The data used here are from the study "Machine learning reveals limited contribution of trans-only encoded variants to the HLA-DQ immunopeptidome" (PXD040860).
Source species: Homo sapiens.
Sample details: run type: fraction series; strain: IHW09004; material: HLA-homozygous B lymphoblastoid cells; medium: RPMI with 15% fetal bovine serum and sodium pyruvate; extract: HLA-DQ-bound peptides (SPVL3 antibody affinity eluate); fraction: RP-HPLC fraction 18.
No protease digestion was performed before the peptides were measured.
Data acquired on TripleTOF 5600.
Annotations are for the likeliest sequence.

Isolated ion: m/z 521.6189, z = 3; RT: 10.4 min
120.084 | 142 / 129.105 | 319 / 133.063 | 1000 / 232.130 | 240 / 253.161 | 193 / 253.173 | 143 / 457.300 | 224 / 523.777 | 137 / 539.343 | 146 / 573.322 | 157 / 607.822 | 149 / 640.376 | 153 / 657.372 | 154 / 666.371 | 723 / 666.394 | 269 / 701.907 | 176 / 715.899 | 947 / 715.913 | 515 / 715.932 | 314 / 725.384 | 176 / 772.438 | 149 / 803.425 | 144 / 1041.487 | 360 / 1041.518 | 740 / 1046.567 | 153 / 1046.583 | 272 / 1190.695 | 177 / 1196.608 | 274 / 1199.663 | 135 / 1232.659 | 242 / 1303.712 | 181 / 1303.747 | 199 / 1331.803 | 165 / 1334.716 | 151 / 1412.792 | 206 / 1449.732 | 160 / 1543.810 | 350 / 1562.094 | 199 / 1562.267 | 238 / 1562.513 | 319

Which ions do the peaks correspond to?
y(1) 133.063
b(13)²⁺ 715.899
b(12)²⁺ 666.371
b(11) 1232.659
y(2) 232.130
b(13)-H2O 1412.792
y(13)²⁺ 725.384
y(13) 1449.732
b(10)²⁺ 573.322
b(12)-H2O²⁺ 657.372
b(6) 640.376
b(9) 1046.567
y(12)-H2O 1334.716
b(11)-H2O²⁺ 607.822
b(5) 539.343
b(7) 803.425
b(9)²⁺ 523.777

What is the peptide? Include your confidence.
{"IPTRATYKDVSVVN": 0.99}

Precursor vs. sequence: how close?
Calculated m/z 521.6227 implies an error of -7.4 ppm.